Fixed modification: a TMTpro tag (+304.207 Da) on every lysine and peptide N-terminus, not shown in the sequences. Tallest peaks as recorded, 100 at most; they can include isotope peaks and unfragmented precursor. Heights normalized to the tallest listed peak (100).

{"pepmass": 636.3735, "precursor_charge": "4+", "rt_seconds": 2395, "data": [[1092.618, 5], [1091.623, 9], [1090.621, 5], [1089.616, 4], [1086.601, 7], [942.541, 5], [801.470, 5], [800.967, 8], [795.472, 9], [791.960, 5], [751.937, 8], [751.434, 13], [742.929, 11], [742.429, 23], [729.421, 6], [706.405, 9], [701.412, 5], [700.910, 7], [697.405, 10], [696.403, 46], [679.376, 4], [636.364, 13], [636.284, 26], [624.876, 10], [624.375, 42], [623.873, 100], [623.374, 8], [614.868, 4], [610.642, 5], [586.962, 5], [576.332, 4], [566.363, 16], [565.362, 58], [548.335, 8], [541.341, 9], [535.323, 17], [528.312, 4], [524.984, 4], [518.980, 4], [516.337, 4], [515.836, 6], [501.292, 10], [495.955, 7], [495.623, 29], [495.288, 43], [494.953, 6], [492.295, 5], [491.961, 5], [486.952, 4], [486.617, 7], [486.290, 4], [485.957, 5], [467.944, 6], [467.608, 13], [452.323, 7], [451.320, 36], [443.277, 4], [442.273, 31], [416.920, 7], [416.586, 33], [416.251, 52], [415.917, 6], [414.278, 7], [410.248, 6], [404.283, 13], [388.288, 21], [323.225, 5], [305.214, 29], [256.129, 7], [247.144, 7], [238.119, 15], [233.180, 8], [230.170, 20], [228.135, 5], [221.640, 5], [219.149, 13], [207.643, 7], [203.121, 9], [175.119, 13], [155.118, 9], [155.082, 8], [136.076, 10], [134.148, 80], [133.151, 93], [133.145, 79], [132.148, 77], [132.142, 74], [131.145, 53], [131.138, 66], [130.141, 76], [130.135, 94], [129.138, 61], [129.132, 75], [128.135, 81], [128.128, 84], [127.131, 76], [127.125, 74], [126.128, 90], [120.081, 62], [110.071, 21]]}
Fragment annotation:
| m/z | ion |
|---|---|
| 451.320 | y1 +K |
| 565.362 | y2 +N |
| 696.403 | y3 +M |
| 795.472 | y4 +V |
| 942.541 | y5 +F |
| 442.273 | b1 +H |
| 221.640 | b1 2+ |
| 541.341 | b2 +V |
| 515.836 | b4 2+ +GK |
| 623.873 | b6 2+ +TD |
| 416.251 | b6 3+ |
| 700.910 | b8 2+ +PG |
| 467.608 | b8 3+ |
| 751.434 | b9 2+ +T |
| 501.292 | b9 3+ |
| 800.967 | b10 2+ +V |
| 548.335 | y2-NH3 |
| 679.376 | y3-NH3 |
| 614.868 | b6-H2O 2+ |
| 742.429 | b9-H2O 2+ |
| 791.960 | b10-H2O 2+ |
| 414.278 | a1 |
| 155.082 | internal PG |
| 219.149 | internal VF-CO |
| 238.119 | internal PGT-H2O |
| 247.144 | internal VF |
| 256.129 | internal PGT |
| 706.405 | internal GKTD |
| 110.071 | immonium H |
| 120.081 | immonium F |
| 305.214 | whole tag |
| 126.128 | tag reporter |
| 127.125 | tag reporter |
| 127.131 | tag reporter |
| 128.128 | tag reporter |
| 128.135 | tag reporter |
| 129.132 | tag reporter |
| 129.138 | tag reporter |
| 130.135 | tag reporter |
| 130.141 | tag reporter |
| 131.138 | tag reporter |
| 131.145 | tag reporter |
| 132.142 | tag reporter |
| 132.148 | tag reporter |
| 133.145 | tag reporter |
| 133.151 | tag reporter |
| 134.148 | tag reporter |
| 416.586 | b6 3+ M+1 |
| 416.920 | b6 3+ M+2 |
| 443.277 | b1 M+1 |
| 452.323 | y1 M+1 |
| 467.944 | b8 3+ M+1 |
| 516.337 | b4 2+ M+1 |
| 566.363 | y2 M+1 |
| 624.375 | b6 2+ M+1 |
| 624.876 | b6 2+ M+2 |
| 697.405 | y3 M+1 |
| 701.412 | b8 2+ M+1 |
| 742.929 | b9-H2O 2+ M+1 |
| 751.937 | b9 2+ M+1 |
| 801.470 | b10 2+ M+1 |
Candidate: HVGKTDPGTVFVMNK - 0.99
Formula: C96[13C]21H191N23[15N]6O30S
Calculated monoisotopic mass: 2541.4559 Da
Backbone bonds with an ion: 11 of 14
Source protein: Large ribosomal subunit protein mL39 (MRPL39, Q9NYK5)
Protein positions: 69-83
Protein's organism: Homo sapiens

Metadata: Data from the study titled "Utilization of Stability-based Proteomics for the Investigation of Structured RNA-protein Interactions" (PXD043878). The sample was obtained from Homo sapiens. Sample conditions: strain: LNCaP; material: nuclear lysate. Proteins were digested with trypsin. Fragmentation by HCD; spectra measured on Orbitrap Exploris 480.